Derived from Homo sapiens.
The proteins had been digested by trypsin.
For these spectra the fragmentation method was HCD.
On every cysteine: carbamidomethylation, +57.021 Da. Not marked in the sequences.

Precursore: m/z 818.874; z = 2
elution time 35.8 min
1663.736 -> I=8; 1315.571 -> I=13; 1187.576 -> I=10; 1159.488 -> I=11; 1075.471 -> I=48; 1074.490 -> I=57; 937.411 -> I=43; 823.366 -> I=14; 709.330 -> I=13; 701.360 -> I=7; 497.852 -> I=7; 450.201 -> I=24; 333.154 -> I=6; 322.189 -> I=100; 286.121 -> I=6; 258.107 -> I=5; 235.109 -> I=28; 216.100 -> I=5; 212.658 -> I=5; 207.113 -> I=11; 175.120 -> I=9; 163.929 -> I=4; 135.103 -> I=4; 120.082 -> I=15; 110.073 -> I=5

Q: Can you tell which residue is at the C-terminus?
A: Arginine (R)

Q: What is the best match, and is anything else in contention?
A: FSSQIHNNGQSDFR - 0.99

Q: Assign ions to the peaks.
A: 322.189 y2, 937.411 y8, 235.109 b2, 450.201 b4, 120.082 imm F, 823.366 y7, 1315.571 b12, 709.330 y6, 207.113 a2, 175.120 y1, 110.073 imm H, 216.100 internal-SQ

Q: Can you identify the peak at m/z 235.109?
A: m/z 235.109 is b2: the first 2 residues (FS), charge 1+.

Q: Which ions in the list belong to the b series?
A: b2, b4 and b12.

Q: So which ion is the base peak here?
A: That peak, m/z 322.189, is y2: the last 2 residues (FR), charge 1+.

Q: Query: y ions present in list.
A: y1, y2, y6, y7 and y8.